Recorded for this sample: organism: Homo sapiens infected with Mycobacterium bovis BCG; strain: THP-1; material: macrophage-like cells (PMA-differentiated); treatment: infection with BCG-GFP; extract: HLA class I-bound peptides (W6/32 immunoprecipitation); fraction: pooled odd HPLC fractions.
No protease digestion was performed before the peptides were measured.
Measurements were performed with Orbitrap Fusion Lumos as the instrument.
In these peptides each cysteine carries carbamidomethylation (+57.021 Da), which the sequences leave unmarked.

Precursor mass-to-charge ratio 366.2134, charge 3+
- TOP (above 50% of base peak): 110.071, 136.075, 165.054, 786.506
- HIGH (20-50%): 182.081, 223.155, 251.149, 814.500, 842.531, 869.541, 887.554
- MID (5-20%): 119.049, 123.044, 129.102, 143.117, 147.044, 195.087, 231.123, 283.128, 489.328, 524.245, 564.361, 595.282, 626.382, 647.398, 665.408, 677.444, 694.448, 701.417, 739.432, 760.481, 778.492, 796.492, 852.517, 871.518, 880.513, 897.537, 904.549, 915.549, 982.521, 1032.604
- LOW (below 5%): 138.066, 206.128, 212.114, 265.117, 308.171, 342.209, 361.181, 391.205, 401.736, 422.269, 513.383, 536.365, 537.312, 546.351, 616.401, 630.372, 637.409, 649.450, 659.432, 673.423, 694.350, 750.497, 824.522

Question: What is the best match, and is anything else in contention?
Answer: HLKKHGLTY
Assignment confidence: 0.99

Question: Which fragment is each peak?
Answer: 136.075 -> immonium Y | 110.071 -> immonium H | 786.506 -> a7 | 182.081 -> y1 | 223.155 -> a2 | 251.149 -> b2 | 887.554 -> a8 | 814.500 -> b7 | 915.549 -> b8 | 626.382 -> b5-H2O | 897.537 -> b8-H2O | 701.417 -> b6 | 195.087 -> int HG | 796.492 -> b7-H2O | 283.128 -> y2 | 489.328 -> b4-H2O | 673.423 -> a6 | 308.171 -> int HGL | 342.209 -> b6-H2O++ | 265.117 -> y2-H2O